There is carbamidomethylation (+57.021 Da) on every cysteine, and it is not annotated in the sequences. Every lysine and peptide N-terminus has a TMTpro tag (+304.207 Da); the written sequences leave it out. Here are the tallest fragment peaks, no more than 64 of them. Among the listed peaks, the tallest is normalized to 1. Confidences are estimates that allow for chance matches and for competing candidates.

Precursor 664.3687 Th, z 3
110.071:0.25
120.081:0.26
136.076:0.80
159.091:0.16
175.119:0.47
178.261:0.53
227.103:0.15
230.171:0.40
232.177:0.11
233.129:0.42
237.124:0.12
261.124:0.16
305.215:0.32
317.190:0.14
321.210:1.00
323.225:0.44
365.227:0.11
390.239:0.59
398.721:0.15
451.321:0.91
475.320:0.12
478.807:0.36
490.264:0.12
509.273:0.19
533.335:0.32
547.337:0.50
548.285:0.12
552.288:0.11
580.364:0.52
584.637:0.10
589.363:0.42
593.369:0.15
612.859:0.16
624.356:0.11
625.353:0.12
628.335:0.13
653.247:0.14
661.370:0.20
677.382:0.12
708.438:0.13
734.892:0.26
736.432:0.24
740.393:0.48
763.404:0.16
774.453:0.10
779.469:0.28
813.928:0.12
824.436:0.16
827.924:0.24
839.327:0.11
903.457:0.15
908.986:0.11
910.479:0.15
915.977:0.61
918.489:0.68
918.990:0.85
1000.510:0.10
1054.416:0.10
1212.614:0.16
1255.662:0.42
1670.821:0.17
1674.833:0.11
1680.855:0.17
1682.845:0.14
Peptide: GLNFPTYDGKDR
Confidence: 50%
Observed mass: 1990.084 Da
Peak annotations:
y1 175.119
y4 779.469
y4^2+ 390.239
y8 1255.662
y8^2+ 628.335
b2 475.320
b3 589.363
b4 736.432
b8 1212.614
b11^2+ 908.986
a4 708.438
imm F 120.081
imm Y 136.076
cleaved tag 305.215

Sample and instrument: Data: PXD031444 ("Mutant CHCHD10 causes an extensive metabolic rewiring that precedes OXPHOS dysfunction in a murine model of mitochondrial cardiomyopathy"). The sample was obtained from Mus musculus. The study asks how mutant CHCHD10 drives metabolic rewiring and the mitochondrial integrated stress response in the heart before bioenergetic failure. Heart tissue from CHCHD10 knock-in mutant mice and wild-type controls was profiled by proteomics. Sample conditions: material: heart. The digest was prepared with trypsin. Spectra were recorded on Orbitrap Fusion Lumos using HCD fragmentation.